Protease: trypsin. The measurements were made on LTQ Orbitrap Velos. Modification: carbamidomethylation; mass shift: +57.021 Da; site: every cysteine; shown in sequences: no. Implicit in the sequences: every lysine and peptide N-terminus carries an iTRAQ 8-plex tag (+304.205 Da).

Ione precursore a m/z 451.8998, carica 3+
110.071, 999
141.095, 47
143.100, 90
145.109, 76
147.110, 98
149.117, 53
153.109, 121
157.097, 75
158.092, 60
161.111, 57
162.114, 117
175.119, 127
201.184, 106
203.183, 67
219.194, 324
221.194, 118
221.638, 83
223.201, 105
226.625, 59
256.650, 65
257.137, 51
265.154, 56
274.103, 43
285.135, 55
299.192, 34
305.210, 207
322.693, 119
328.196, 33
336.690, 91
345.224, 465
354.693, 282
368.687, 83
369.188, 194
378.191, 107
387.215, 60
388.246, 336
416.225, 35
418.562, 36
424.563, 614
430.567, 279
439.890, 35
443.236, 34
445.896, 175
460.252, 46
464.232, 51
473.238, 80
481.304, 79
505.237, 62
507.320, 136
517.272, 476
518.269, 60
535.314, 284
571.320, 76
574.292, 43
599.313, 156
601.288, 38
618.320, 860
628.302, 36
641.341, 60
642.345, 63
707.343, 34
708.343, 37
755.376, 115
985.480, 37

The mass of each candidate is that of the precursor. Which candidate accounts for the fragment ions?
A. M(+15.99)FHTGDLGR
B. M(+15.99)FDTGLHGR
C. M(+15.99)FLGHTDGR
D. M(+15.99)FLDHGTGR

A, namely M(+15.99)FHTGDLGR.

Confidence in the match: 99%
Peak identities:
110.071,immonium H
618.320,y6
517.272,y5
345.224,y3
535.314,b2-64
430.567,precursor-64^3
305.210,tag ion
369.188,y7-18^2
445.896,precursor-18^3
599.313,b2
175.119,y1
755.376,y7
378.191,y7^2
368.687,b3^2
571.320,a2
505.237,b6^2
158.092,y1-17
285.135,internal FH
257.137,internal FH-28
460.252,y4
274.103,internal TGD
601.288,y6-17
328.196,y3-17